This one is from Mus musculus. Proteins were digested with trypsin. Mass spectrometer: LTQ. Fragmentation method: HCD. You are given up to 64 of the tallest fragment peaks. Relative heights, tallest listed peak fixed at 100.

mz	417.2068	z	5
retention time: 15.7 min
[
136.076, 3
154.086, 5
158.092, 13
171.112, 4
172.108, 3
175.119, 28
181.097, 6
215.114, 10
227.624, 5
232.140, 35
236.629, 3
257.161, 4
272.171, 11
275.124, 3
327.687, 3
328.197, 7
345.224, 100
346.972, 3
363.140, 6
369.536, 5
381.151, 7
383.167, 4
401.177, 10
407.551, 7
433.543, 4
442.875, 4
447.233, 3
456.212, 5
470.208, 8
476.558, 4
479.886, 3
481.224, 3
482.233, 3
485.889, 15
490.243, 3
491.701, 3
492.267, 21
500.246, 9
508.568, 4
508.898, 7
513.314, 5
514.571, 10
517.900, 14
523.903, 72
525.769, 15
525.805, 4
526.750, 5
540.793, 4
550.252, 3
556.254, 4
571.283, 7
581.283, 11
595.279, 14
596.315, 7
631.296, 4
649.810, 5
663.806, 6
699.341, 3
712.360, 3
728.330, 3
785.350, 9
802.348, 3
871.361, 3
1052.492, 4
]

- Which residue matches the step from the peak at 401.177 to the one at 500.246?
  The interval measures 99.069 and matches valine (V), residue mass 99.068.

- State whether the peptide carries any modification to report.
  Negative.

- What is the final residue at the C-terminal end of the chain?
  Arginine, written R.

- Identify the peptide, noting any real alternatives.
  ERDVAQCHLHHENPALGR - 0.99

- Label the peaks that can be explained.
  158.092 → y1-NH3
171.112 → internal-VA
175.119 → y1
215.114 → y2-NH3
232.140 → y2
257.161 → y5++
275.124 → internal-HH
328.197 → y3-NH3
345.224 → y3
363.140 → internal-HEN-H2O
381.151 → internal-HEN
383.167 → b3-H2O
401.177 → b3
442.875 → b11+++
447.233 → y8++
470.208 → b8++
482.233 → b4-H2O
485.889 → b12+++
500.246 → b4
513.314 → y5
523.903 → b13+++
526.750 → b9++
556.254 → b14+++
571.283 → b5
595.279 → b10++
663.806 → b11++
699.341 → b6
728.330 → b12++
785.350 → b13++
802.348 → b7
1052.492 → b9

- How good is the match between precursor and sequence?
  We calculate m/z 417.2067, so the error is +0.1 ppm.

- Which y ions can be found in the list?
  y1, y2, y3, y5 and y8.

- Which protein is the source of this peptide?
  IQ motif and SEC7 domain-containing protein 2 (Iqsec2, Q5DU25), residues 151 to 168.